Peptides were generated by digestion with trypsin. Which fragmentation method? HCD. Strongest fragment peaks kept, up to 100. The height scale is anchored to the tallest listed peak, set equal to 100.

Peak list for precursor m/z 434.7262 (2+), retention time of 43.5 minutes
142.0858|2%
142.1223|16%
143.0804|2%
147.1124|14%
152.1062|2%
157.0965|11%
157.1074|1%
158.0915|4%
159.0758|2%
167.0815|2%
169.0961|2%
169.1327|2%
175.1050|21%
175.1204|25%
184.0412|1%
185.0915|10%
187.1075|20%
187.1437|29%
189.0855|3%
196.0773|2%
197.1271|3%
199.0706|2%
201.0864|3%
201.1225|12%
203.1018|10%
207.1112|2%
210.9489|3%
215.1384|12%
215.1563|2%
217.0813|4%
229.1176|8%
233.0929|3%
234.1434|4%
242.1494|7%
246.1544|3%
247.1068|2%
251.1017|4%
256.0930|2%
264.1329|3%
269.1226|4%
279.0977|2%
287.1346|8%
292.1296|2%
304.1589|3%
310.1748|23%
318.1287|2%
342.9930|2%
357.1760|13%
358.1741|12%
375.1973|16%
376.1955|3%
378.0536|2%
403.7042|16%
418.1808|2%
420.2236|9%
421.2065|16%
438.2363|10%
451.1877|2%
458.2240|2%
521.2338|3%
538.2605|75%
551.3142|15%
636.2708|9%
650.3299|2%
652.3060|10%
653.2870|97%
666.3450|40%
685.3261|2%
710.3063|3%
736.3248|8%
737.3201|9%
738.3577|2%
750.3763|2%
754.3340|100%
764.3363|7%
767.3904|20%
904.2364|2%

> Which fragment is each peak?
147.1124 = y1, 310.1748 = y2, 438.2363 = y3, 551.3142 = y4, 666.3450 = y5, 767.3904 = y6, 203.1018 = b2, 318.1287 = b3, 420.2236 = y3-H2O, 421.2065 = y3-NH3, 375.1973 = y6-H2O 2+, 185.0915 = b2-H2O, 175.1050 = a2, 357.1760 = internal-DIQ, 458.2240 = internal-TDIQ

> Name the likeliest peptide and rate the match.
TTDIQYK
Match probability: 99%

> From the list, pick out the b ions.
b2 and b3.